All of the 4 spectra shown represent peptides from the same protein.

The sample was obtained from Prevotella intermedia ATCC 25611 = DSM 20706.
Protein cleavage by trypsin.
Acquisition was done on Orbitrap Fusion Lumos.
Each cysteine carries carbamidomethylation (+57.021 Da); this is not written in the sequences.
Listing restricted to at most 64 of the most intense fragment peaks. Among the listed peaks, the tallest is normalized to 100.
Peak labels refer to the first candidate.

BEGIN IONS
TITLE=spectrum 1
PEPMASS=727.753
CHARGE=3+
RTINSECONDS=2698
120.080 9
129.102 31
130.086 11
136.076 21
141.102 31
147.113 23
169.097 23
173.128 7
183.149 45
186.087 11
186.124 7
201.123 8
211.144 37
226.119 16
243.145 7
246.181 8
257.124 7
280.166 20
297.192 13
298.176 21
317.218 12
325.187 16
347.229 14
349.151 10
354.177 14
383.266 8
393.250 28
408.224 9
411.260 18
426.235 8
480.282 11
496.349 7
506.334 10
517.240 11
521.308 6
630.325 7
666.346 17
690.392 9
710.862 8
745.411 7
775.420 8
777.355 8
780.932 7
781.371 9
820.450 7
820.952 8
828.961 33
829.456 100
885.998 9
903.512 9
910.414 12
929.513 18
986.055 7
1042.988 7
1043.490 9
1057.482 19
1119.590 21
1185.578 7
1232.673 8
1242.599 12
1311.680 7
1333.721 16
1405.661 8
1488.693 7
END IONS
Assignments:
129.102 → y_1-H2O
130.086 → y_1-NH3
141.102 → int PA-CO
147.113 → y_1
169.097 → int PA
173.128 → int IS-CO
183.149 → a_2
201.123 → int IS
211.144 → b_2
226.119 → int PAG
246.181 → y_2
280.166 → int PIS-H2O
298.176 → int PIS
325.187 → int PAGV
347.229 → y_3
383.266 → a_4
393.250 → b_4-H2O
411.260 → b_4
426.235 → int PAGVT
506.334 → b_5-H2O
745.411 → y_14(2+)
775.420 → y_7
780.932 → y_15(2+)
820.450 → y_16-H2O(2+)
820.952 → y_16-H2O(2+) isotope
829.456 → y_16(2+)
885.998 → y_17(2+)
903.512 → y_8
929.513 → y_18(2+)
986.055 → y_19(2+)
1119.590 → y_10
1232.673 → y_11
1333.721 → y_12
Ranked matches:
1) LPISIPAGVTISQ[Deamidated]KDDVVTVK, 0.98

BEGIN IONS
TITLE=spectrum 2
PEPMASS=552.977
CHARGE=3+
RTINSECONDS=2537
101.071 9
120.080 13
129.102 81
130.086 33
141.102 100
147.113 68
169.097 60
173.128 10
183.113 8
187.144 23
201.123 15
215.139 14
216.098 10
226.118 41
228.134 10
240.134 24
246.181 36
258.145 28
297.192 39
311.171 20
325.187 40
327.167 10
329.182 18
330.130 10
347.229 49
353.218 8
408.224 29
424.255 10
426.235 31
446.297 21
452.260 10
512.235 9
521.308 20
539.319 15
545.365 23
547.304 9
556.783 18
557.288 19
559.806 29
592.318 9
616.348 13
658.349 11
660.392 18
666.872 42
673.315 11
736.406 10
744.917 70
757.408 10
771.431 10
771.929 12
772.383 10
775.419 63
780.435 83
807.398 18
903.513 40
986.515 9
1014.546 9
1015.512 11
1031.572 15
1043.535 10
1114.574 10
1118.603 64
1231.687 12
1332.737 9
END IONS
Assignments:
101.071 → imm. Q
129.102 → y_1-H2O
130.086 → y_1-NH3
141.102 → a_2
147.113 → y_1
169.097 → b_2
173.128 → int VT-CO
183.113 → int VT-H2O
201.123 → int VT
215.139 → y_4-NH3(2+)
216.098 → int SQ
226.118 → b_3
228.134 → int AGV
240.134 → int GVT-H2O
246.181 → y_2
258.145 → int GVT
297.192 → a_4
311.171 → int ISQ-H2O
325.187 → b_4
329.182 → int ISQ
330.130 → int DDV
347.229 → y_3
408.224 → b_5-H2O
426.235 → b_5
446.297 → y_4
452.260 → y_8(2+)
521.308 → b_6-H2O
539.319 → b_6
545.365 → y_5
547.304 → prec-NH3(3+)
556.783 → b_11(2+)
557.288 → b_11(2+) isotope
559.806 → y_10(2+)
616.348 → y_11(2+)
660.392 → y_6
666.872 → y_12(2+)
744.917 → y_14(2+)
757.408 → y_7-H2O
771.431 → y_15-H2O(2+)
771.929 → y_15-NH3(2+)
775.419 → y_7
780.435 → y_15(2+)
903.513 → y_8
1014.546 → y_9-NH3
1031.572 → y_9
1118.603 → y_10
1231.687 → y_11
1332.737 → y_12
Ranked matches:
1) PAGVTISQKDDVVTVK, 0.99

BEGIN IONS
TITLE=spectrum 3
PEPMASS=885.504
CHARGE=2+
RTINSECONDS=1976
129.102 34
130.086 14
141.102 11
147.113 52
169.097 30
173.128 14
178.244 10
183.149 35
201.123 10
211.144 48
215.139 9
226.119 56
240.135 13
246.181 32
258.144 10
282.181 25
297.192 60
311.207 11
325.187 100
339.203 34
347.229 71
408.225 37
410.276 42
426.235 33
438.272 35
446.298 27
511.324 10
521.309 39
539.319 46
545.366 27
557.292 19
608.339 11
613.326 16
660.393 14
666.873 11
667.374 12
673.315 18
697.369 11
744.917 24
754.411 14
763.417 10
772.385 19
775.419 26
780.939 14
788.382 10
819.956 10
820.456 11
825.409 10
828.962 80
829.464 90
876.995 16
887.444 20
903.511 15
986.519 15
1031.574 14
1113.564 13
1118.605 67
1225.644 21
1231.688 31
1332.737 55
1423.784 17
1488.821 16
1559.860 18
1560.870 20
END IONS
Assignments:
129.102 → y_1-H2O
130.086 → y_1-NH3
141.102 → int PA-CO
147.113 → y_1
169.097 → int PA
173.128 → int VT-CO
183.149 → a_2
201.123 → int VT
211.144 → b_2
215.139 → int TI
226.119 → int PAG
240.135 → int GVT-H2O
246.181 → y_2
258.144 → int GVT
282.181 → b_3
311.207 → a_4
325.187 → int PAGV
339.203 → b_4
347.229 → y_3
410.276 → a_5
426.235 → int PAGVT
438.272 → b_5
446.298 → y_4
511.324 → a_6
521.309 → b_6-H2O
539.319 → b_6
545.366 → y_5
613.326 → b_12(2+)
660.393 → y_6
666.873 → y_12(2+)
667.374 → y_12(2+) isotope
744.917 → y_14(2+)
754.411 → b_15-NH3(2+)
775.419 → y_7
819.956 → y_16-H2O(2+)
820.456 → y_16-NH3(2+)
828.962 → y_16(2+)
829.464 → y_16(2+) isotope
876.995 → prec-NH3(2+)
903.511 → y_8
1031.574 → y_9
1118.605 → y_10
1225.644 → b_12
1231.688 → y_11
1332.737 → y_12
1423.784 → b_14
1488.821 → y_14
1559.860 → y_15
1560.870 → y_15 isotope
Ranked matches:
1) IPAGVTISQKDDVVTVK, 0.99

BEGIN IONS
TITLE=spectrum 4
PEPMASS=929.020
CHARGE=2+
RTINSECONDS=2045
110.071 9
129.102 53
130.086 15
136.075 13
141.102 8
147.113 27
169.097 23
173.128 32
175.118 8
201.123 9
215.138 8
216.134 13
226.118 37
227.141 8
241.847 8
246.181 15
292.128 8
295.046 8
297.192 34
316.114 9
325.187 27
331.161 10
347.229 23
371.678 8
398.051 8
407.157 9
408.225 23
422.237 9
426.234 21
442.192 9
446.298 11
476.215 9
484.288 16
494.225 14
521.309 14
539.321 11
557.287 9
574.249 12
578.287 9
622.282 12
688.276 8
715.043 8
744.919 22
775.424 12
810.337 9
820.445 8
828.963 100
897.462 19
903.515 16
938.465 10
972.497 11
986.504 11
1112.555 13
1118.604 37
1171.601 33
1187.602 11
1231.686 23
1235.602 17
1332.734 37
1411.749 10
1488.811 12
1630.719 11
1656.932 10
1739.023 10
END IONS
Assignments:
129.102 → y_1-H2O
130.086 → y_1-NH3
141.102 → int PA-CO
147.113 → y_1
169.097 → int PA
173.128 → a_2
201.123 → b_2
215.138 → int TI
226.118 → int PAG
246.181 → y_2
325.187 → int PAGV
347.229 → y_3
408.225 → b_5-H2O
426.234 → b_5
446.298 → y_4
539.321 → int PAGVTI
744.919 → y_14(2+)
775.424 → y_7
820.445 → y_16-NH3(2+)
828.963 → y_16(2+)
903.515 → y_8
1118.604 → y_10
1231.686 → y_11
1332.734 → y_12
1411.749 → b_14
1488.811 → y_14
1656.932 → y_16
Ranked matches:
1) SIPAGVTISQKDDVVTVK, 0.99

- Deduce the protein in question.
  Large ribosomal subunit protein uL6 (rplF, A0A0S3UJB1).

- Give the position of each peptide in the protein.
  LPISIPAGVTISQKDDVVTVK (7-27), SIPAGVTISQKDDVVTVK (10-27), IPAGVTISQKDDVVTVK (11-27), PAGVTISQKDDVVTVK (12-27).

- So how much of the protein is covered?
  The peptides include 21 of the 188 residues of the protein (11%).